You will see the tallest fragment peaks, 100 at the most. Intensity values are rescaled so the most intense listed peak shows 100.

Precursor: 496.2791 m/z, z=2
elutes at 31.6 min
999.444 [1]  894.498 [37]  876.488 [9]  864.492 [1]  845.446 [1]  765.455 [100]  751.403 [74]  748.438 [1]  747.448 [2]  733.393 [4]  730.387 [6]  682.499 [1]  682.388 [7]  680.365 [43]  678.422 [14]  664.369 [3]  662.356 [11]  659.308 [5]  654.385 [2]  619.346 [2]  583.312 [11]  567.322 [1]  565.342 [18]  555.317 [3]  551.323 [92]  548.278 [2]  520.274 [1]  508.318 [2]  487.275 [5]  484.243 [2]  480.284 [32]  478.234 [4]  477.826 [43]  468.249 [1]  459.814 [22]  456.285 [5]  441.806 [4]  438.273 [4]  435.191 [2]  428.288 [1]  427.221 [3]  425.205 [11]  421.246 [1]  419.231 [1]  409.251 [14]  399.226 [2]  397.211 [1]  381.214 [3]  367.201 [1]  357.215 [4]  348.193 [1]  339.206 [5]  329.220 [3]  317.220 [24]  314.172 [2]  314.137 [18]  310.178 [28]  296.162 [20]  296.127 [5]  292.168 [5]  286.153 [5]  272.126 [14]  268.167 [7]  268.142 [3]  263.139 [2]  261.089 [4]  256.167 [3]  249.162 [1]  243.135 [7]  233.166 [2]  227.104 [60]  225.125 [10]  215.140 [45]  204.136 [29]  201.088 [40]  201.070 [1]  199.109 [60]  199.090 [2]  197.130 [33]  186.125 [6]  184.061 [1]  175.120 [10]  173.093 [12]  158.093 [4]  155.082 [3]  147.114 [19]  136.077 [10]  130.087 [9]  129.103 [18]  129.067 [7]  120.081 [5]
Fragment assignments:
y1 +K	147.114
y2 +Y	310.178
y3 +V	409.251
y4 +V	508.318
y5 +G	565.342
y6 +L	678.422
y7 +S	765.455
y8 +E	894.498
b2 +PE	227.104
b3 +S	314.137
b4 +L	427.221
b5 +G	484.243
b6 +V	583.312
b7 +V	682.388
b8 +Y	845.446
y1-H2O	129.103
y1-NH3	130.087
y2-H2O	292.168
y7-H2O	747.448
y8-H2O	876.488
b3-H2O	296.127
b7-H2O	664.369
a2	199.109
a4	399.226
a6	555.317
a7	654.385
p-H2O^2	487.275
internal GVV	256.167
internal SLGV	357.215
internal GVVY	419.231
immonium Y	136.077
Candidate: PESLGVVYK (secure)
PTMs: none
Theoretical neutral mass: 990.5386 Da
Share of listed intensity explained: 41%
Bond coverage: 8 of 8
Protein match: E3 ubiquitin-protein ligase RNF113A (RNF113A, O15541)
Protein positions: 93-101
Order not shown by the fragments: none

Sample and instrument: The sample was taken from Homo sapiens. The technique used to fragment the peptides was HCD.